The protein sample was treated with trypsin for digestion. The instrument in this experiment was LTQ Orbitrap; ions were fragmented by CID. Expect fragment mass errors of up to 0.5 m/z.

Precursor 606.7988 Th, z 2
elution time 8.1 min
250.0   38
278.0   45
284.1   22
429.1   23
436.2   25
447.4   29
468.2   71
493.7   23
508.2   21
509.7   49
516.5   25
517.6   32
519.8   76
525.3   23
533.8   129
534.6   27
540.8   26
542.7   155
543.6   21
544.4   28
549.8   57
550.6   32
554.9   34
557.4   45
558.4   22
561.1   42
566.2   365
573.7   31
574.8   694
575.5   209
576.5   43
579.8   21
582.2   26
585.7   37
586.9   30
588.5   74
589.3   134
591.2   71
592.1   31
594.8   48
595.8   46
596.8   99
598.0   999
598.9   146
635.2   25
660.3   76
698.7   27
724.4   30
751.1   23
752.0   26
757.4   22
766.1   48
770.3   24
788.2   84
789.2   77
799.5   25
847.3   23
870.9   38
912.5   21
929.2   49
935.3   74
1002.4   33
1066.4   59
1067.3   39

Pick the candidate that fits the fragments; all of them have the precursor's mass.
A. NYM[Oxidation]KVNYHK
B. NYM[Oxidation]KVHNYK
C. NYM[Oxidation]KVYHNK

The answer is NYM[Oxidation]KVNYHK, option A. b and y ions matched in the spectrum: 13 for A, 10 for B and 9 for C.

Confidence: very high
Marked peaks: a2 250.0 | b2 278.0 | y2 284.1 | y3-H2O 429.1 | b8 2+ 533.8 | y4 561.1 | parent-H2O 2+ 598.0 | b5-NH3 635.2 | y5 660.3 | b6 766.1 | y6 788.2 | b7 929.2 | y7 935.3 | b8 1066.4 | b8 isotope 1067.3